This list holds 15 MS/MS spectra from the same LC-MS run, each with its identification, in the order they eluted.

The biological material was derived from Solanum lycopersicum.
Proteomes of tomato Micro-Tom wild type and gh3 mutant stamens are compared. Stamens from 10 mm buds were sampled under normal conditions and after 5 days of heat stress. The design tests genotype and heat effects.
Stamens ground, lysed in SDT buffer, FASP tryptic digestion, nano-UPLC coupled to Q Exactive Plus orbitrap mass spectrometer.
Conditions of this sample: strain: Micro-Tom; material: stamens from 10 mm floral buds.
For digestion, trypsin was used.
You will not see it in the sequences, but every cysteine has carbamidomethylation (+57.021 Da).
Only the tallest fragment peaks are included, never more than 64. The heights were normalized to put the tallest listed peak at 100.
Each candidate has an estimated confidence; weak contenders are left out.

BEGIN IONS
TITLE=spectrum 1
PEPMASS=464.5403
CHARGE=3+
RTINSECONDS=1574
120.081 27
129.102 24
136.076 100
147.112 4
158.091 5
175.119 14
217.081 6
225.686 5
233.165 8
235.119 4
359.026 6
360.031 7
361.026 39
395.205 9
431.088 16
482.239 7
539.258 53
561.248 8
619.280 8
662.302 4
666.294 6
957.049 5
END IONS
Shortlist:
- KTDTDEYGSGYR, 0.90
Formula: C58H86N16O24
Monoisotopic mass: 1390.6001 Da
Bond coverage: 5 of 11
Organism: Solanum lycopersicum
Residues whose order the peaks leave open: K1-D5, E6-Y7, G10-Y11
Fragment annotation: imm(Y) (136.076), y1-17 (158.091), y1 (175.119), internal TD (217.081), y3 (395.205), y4 (482.239), y5 (539.258), b5 (561.248)

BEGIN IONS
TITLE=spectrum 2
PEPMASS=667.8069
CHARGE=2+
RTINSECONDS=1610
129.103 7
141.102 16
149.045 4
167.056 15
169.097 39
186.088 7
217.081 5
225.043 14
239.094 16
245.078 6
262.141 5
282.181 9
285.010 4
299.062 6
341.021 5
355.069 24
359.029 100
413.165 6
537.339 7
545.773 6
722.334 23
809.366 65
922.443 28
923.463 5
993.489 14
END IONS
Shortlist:
- DEPAISSGDTQSK, 0.90
Formula: C53H87N15O25
Monoisotopic mass: 1333.5998 Da
Bond coverage: 5 of 12
Organism: Solanum lycopersicum
Residues whose order the peaks leave open: D1-E2, S7-K13
Fragment annotation: y1-18 (129.103), a2 (217.081), b2 (245.078), internal PAI (282.181), b4 (413.165), y11(2+) (545.773), y7 (722.334), y8 (809.366), y9 (922.443), y10 (993.489)

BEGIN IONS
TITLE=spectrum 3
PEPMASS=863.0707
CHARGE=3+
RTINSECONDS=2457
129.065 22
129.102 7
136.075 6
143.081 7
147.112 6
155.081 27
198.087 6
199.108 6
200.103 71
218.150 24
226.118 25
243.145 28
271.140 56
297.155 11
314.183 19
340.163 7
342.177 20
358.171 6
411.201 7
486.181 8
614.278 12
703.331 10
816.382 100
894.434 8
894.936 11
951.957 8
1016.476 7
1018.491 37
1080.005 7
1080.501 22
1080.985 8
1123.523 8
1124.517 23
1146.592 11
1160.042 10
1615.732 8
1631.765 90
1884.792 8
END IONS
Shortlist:
- GAAAASGAENGVPESGDKPVQMETDAK, 0.90
Formula: C105H171N31O43S
Monoisotopic mass: 2586.1868 Da
Bond coverage: 12 of 26
Organism: Solanum lycopersicum
Residues whose order the peaks leave open: G1-A2, G7-N10, G11-V12, P13-E14, S15-D17, P19-D25
Fragment annotation: b2 (129.065), y1-18 (129.102), internal AA (143.081), y1 (147.112), b3 (200.103), y2 (218.150), a4 (243.145), b4 (271.140), a5 (314.183), b5 (342.177), b6-18 (411.201), internal PESGD (486.181), internal PESGDK (614.278), y13(2+) (703.331), y15(2+) (816.382), y17(2+) (894.434), y17(2+) iso1 (894.936), y9 (1018.491), y21(2+) (1080.005), y22(2+) (1123.523), y10 (1146.592), y15 (1631.765)

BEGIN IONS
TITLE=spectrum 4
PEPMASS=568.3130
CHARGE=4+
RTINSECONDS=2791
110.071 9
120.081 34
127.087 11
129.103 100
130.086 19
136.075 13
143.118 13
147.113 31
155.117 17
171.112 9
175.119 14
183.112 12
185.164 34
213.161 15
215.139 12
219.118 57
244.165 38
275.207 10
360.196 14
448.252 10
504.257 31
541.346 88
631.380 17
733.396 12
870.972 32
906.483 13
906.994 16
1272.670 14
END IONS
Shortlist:
- M[+15.9949]VIVASGPVKHEEFVEQVKK, 0.90
Formula: C102H168N26O30S
Monoisotopic mass: 2269.2140 Da
Bond coverage: 7 of 19
Organism: Solanum lycopersicum
Residues whose order the peaks leave open: M1-I3, S6-K10, H11-V15, E16-V18
Fragment annotation: imm(H) (110.071), imm(F) (120.081), y1-18 (129.103), y1-17 (130.086), y1 (147.113), b2-64 (183.112), a2 (219.118), y2 (275.207), b3 (360.196), y5 (631.380), y15(2+) (870.972), y16(2+) (906.483), y10 (1272.670)

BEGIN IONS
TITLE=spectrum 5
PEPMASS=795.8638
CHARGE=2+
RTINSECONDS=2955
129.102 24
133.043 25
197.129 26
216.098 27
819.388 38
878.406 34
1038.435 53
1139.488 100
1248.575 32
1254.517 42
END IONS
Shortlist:
- [-17.0265]-QIINTCMNDQKDK, 0.90
Formula: C64H107N19O24S2
Monoisotopic mass: 1589.7178 Da
Bond coverage: 3 of 12
Organism: Solanum lycopersicum
Residues whose order the peaks leave open: Q1-N4, M7-K13
Fragment annotation: y1-18 (129.102), imm(C(cam)) (133.043), a2 (197.129), internal NT (216.098), y7 (878.406), y8 (1038.435), y9 (1139.488)

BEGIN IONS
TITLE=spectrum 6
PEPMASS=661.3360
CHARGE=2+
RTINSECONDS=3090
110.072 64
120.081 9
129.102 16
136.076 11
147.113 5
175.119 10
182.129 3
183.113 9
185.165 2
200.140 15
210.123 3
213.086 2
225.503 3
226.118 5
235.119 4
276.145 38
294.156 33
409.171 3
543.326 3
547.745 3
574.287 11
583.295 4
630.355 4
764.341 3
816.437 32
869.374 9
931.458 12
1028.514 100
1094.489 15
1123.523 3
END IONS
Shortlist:
- GVHPDWSPSAIR, 0.99
Formula: C59H88N18O17
Monoisotopic mass: 1320.6575 Da
Bond coverage: 7 of 11
Residues whose order the peaks leave open: G1-V2, P8-I11
Fragment annotation: imm(H) (110.072), a2 (129.102), y1 (175.119), internal PD (213.086), internal HP (235.119), b3-18 (276.145), b3 (294.156), y5 (543.326), b11(2+) (574.287), y10(2+) (583.295), y6 (630.355), y7 (816.437), y8 (931.458), y9 (1028.514)

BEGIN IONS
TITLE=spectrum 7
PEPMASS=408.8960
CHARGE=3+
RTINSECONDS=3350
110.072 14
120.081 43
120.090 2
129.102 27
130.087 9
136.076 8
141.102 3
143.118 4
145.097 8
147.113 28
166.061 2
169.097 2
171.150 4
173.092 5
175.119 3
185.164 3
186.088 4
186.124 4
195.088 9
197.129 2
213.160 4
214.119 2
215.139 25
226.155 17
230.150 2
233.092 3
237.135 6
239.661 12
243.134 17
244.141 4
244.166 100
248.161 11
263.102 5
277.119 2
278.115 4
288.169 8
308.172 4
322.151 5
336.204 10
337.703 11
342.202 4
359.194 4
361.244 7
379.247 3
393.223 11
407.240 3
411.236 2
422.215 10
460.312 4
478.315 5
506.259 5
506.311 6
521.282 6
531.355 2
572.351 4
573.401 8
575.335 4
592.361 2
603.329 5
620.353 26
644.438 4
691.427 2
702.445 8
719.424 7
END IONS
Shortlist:
- VVHGINVFDPK, 0.99
Formula: C57H89N15O15
Monoisotopic mass: 1223.6663 Da
Bond coverage: 8 of 10
Residues whose order the peaks leave open: V1-H3
Fragment annotation: imm(H) (110.072), imm(F) (120.081), y1-18 (129.102), y1-17 (130.087), y1 (147.113), a2 (171.150), internal NV-28 (186.124), internal HG (195.088), internal NV (214.119), y2-18 (226.155), internal VH (237.135), y2 (244.166), internal FD (263.102), internal HGI (308.172), b3 (336.204), y3 (359.194), b4 (393.223), internal VHGI (407.240), internal HGIN (422.215), a5 (478.315), y4 (506.259), b5 (506.311), a6 (592.361), b6-17 (603.329), b6 (620.353), a7 (691.427), b7 (719.424)

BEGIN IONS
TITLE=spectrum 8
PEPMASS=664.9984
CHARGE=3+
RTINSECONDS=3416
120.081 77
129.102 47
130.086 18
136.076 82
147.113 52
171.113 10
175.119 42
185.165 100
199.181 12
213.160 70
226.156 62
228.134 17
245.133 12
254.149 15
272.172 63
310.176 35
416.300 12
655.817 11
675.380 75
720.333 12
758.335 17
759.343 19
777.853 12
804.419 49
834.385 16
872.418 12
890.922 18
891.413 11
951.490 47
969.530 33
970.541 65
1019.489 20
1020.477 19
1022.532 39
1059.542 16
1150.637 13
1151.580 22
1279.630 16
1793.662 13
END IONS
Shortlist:
- VLLNNCQEAFEGSDKLR, 0.99
Formula: C84H137N25O29S
Monoisotopic mass: 1991.9735 Da
Bond coverage: 11 of 16
Organism: Solanum lycopersicum
Residues whose order the peaks leave open: V1-L2, G12-D14, K15-L16
Fragment annotation: imm(F) (120.081), y1 (175.119), a2 (185.165), b2 (213.160), internal LN (228.134), y3 (416.300), y6 (675.380), y12(2+) (720.333), y7 (804.419), y14(2+) (834.385), y15(2+) (890.922), y8 (951.490), y9 (1022.532), y10 (1151.580), y11 (1279.630)

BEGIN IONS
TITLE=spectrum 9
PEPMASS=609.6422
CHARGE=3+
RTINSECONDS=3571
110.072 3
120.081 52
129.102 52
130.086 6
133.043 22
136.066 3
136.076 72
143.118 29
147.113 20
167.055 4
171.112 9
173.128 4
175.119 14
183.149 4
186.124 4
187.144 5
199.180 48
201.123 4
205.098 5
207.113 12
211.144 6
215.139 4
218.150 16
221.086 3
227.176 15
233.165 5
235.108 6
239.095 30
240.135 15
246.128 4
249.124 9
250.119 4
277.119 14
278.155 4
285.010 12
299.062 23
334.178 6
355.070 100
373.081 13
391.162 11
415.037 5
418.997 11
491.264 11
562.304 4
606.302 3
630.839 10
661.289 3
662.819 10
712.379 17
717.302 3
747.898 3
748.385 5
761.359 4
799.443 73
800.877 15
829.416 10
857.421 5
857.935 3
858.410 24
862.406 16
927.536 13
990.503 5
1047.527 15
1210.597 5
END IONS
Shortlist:
- ILFENYGKDNAACIAK, 0.99
Formula: C81H127N21O25S
Monoisotopic mass: 1825.9033 Da
Bond coverage: 11 of 15
Organism: Solanum lycopersicum
Residues whose order the peaks leave open: F3-E4, D9-A11, C13-I14
Fragment annotation: imm(F) (120.081), y1-18 (129.102), y1-17 (130.086), imm(C(cam)) (133.043), imm(Y) (136.076), y1 (147.113), a2 (199.180), y2-17 (201.123), y2 (218.150), b2 (227.176), internal FEN (391.162), y4 (491.264), y5 (562.304), y12(2+) (662.819), y14(2+) (800.877), y15(2+) (857.421), y8 (862.406), y9 (990.503), y10 (1047.527), y11 (1210.597)

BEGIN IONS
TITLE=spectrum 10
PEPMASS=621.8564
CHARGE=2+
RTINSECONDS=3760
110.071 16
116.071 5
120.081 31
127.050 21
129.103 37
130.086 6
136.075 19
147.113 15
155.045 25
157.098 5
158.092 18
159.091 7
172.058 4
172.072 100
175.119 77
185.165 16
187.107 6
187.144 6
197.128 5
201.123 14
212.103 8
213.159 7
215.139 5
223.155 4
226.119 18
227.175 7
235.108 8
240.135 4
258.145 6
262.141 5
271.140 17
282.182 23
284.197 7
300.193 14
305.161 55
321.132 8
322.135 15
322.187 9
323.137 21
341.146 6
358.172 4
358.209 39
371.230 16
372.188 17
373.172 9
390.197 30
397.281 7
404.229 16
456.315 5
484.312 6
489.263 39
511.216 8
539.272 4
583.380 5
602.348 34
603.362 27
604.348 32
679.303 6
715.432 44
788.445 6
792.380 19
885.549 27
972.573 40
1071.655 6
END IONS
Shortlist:
- GNVSGILLVQDK, 0.99
Formula: C54H95N15O18
Monoisotopic mass: 1241.6980 Da
Bond coverage: 9 of 11
Organism: Solanum lycopersicum
Residues whose order the peaks leave open: G1-N2, G5-I6
Fragment annotation: y1-18 (129.103), y1-17 (130.086), y1 (147.113), b2-17 (155.045), b2 (172.072), internal SGI-18 (240.135), internal SGI (258.145), y2 (262.141), b3 (271.140), internal GIL (284.197), b4-17 (341.146), b4 (358.172), internal SGIL (371.230), y3-18 (372.188), y3-17 (373.172), y3 (390.197), internal GILL (397.281), y4 (489.263), y5 (602.348), y6 (715.432), y8 (885.549), y9 (972.573), y10 (1071.655)

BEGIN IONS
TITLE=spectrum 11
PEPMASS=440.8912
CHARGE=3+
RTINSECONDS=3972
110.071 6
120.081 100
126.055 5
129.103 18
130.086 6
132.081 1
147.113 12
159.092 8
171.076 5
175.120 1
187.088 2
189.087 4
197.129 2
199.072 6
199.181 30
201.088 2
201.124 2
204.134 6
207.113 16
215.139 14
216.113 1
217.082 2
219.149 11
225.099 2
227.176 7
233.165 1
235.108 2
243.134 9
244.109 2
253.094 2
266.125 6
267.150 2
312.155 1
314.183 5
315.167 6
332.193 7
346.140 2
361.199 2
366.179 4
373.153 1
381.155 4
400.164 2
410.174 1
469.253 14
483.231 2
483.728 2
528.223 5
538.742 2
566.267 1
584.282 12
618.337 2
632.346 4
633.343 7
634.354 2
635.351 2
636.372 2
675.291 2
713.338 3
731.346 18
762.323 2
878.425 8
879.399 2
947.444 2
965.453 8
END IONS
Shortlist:
- LLESFFDHQGK, 0.99
Formula: C61H89N15O18
Monoisotopic mass: 1319.6510 Da
Bond coverage: 9 of 10
Organism: Solanum lycopersicum
Residues whose order the peaks leave open: none
Fragment annotation: imm(H) (110.071), imm(F) (120.081), y1-18 (129.103), y1-17 (130.086), y1 (147.113), internal ES-28 (189.087), internal ES-18 (199.072), a2 (199.181), y2 (204.134), internal SF-28 (207.113), internal LE-28 (215.139), internal ES (217.082), internal DH-28 (225.099), b2 (227.176), internal SF (235.108), internal LE (243.134), internal DH (253.094), internal HQ (266.125), y3-18 (314.183), y3-17 (315.167), y3 (332.193), y6(2+) (366.179), internal DHQ (381.155), internal FDH (400.164), internal FFD (410.174), y4 (469.253), y8(2+) (483.231), internal FDHQ (528.223), y9-18(2+) (538.742), y5-18 (566.267), y5 (584.282), y6-18 (713.338), y6 (731.346), y7 (878.425), y8-18 (947.444), y8 (965.453)

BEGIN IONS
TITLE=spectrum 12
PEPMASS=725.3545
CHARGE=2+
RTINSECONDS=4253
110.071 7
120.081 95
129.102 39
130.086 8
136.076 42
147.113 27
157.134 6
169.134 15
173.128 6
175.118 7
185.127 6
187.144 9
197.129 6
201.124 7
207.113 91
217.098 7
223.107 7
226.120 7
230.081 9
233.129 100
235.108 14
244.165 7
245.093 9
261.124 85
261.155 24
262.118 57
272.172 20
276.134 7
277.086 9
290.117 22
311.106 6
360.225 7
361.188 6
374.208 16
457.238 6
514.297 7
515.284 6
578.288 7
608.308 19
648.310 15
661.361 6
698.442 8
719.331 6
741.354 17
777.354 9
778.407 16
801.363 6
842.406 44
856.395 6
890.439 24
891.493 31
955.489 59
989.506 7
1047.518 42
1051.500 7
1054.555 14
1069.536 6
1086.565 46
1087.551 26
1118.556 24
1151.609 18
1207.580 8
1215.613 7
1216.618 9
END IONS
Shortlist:
- SFPYLTYM[+15.9949]AVNK, 0.99
Formula: C68H100N14O19S
Monoisotopic mass: 1448.7010 Da
Bond coverage: 9 of 11
Organism: Solanum lycopersicum
Residues whose order the peaks leave open: S1-F2, M8-A9
Fragment annotation: imm(F) (120.081), y1-18 (129.102), y1-17 (130.086), imm(Y) (136.076), y1 (147.113), a2 (207.113), b2-18 (217.098), b2 (235.108), y2 (261.155), y3 (360.225), internal PYL (374.208), y5-64 (514.297), y5 (578.288), b5 (608.308), y6 (741.354), y7-64 (778.407), y7 (842.406), y8-64 (891.493), y8 (955.489), y9-64 (1054.555), y9 (1118.556), y10-64 (1151.609), y10 (1215.613), y10 iso1 (1216.618)

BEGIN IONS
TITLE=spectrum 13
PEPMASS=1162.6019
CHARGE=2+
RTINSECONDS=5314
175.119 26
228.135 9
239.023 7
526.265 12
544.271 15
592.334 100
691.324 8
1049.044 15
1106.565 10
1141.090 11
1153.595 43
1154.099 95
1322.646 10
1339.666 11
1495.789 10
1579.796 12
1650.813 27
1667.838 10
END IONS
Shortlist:
- INSASAIATGVVLGSFEDNRFR, 0.90
Formula: C101H162N30O33
Monoisotopic mass: 2323.1921 Da
Bond coverage: 7 of 21
Residues whose order the peaks leave open: I1-N2, S3-A6, A8-T9, G10-V11, V12-D18, N19-F21
Fragment annotation: y1 (175.119), b2 (228.135), b6-18 (526.265), b6 (544.271), y4 (592.334), y20(2+) (1049.044), parent-18(2+) (1153.595), parent-17(2+) (1154.099), y11-17 (1322.646), y11 (1339.666), y13 (1495.789), y14-17 (1579.796), y15-17 (1650.813), y15 (1667.838)

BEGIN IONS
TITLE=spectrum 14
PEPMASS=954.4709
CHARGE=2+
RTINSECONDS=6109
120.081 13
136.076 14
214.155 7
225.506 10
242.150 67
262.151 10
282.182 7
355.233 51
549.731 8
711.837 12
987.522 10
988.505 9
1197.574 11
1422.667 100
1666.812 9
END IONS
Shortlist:
- LQIMPGAAELCSFLDSR, 0.90
Formula: C82H134N22O26S2
Monoisotopic mass: 1906.9281 Da
Bond coverage: 4 of 16
Organism: Solanum lycopersicum
Residues whose order the peaks leave open: L1-Q2, P5-D15, S16-R17
Fragment annotation: imm(F) (120.081), a2 (214.155), b2 (242.150), y2 (262.151), b3 (355.233), y13(2+) (711.837), y13 (1422.667)

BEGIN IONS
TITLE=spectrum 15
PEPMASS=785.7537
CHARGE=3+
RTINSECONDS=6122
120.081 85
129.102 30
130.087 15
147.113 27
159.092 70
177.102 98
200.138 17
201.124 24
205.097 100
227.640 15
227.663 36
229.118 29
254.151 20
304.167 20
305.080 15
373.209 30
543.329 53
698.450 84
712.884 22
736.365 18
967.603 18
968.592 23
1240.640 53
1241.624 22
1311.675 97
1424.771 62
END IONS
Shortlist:
- GFVEGGIASIIAGCSTHPLDLIK, 0.90
Formula: C105H171N27O32S
Monoisotopic mass: 2354.2304 Da
Bond coverage: 7 of 22
Residues whose order the peaks leave open: G1-F2, E4-I10, G13-H17, P18-I22
Fragment annotation: imm(F) (120.081), y1-18 (129.102), y1-17 (130.087), y1 (147.113), a2 (177.102), internal SI (201.124), b2 (205.097), internal VE (229.118), b3 (304.167), y6 (698.450), y13(2+) (712.884), y11 (1240.640), y12 (1311.675), y13 (1424.771)